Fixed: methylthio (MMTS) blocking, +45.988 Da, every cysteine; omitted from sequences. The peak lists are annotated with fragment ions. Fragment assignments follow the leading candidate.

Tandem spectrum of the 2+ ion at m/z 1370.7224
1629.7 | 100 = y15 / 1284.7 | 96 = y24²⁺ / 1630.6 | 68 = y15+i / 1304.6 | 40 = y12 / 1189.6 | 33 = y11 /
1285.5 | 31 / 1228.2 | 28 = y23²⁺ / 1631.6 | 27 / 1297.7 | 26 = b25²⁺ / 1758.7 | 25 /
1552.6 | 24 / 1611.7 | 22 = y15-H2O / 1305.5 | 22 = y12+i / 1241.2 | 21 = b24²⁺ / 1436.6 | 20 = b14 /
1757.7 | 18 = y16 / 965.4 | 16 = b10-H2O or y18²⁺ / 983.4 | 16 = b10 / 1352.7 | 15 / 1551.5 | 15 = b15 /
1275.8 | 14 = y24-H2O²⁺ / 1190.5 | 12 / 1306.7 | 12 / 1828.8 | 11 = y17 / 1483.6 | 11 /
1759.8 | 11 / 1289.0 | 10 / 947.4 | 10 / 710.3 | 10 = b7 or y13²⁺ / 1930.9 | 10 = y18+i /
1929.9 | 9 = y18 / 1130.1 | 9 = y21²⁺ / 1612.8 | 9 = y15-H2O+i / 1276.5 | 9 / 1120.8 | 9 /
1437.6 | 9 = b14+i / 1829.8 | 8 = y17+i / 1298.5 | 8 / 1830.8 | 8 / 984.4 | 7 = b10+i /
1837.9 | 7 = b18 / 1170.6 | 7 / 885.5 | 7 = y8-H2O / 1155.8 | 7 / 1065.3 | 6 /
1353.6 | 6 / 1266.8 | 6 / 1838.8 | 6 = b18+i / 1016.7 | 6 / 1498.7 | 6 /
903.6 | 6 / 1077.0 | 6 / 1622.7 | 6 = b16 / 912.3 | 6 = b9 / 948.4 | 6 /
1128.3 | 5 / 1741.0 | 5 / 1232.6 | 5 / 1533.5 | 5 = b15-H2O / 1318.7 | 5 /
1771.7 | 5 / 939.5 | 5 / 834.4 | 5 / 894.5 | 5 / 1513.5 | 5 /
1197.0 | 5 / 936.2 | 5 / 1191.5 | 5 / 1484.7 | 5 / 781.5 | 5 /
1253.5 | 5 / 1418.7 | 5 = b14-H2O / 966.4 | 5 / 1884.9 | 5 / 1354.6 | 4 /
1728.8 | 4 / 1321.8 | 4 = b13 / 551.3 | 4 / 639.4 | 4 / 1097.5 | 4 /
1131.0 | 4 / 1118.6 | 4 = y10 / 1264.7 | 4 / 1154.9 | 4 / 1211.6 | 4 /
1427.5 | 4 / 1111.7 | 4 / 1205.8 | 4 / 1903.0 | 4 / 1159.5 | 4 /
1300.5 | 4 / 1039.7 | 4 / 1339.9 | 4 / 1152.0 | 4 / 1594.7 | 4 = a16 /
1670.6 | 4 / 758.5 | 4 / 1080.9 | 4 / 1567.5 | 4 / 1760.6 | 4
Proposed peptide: GDLPVEVTTAKPLDDASKQELMAALK - 99%
Calculated monoisotopic mass: 2739.4364 Da | Error: -2.3 ppm | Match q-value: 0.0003 | Protein match: Oligomycin sensitivity conferral protein (BEMITA_LOCUS4477, A0A9P0A8A5) | Protein's organism: Bemisia tabaci | Residues whose order the peaks leave open: G1-D2, P4-V5, E6-T8, P12-L13, S17-K18, Q19-A24

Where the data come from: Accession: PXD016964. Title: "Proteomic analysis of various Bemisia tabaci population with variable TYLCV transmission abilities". Source organism: Bemisia tabaci. Whole-body proteomes of nine laboratory-reared whitefly populations from two cryptic species (MEAM1 and MED) differing in their ability to transmit Tomato yellow leaf curl virus were compared. The aim was to find insect and bacterial symbiont proteins associated with efficient virus transmission, with three biological and three technical replicates per population. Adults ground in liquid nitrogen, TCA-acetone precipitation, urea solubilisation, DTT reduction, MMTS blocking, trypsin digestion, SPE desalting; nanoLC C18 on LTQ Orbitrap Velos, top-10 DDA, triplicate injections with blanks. The sample: material: whole adult insects; medium: cotton seedlings. Proteolysis: trypsin. Instrument: LTQ Orbitrap Velos. Fragment masses are of low resolution, good to about 0.5 m/z.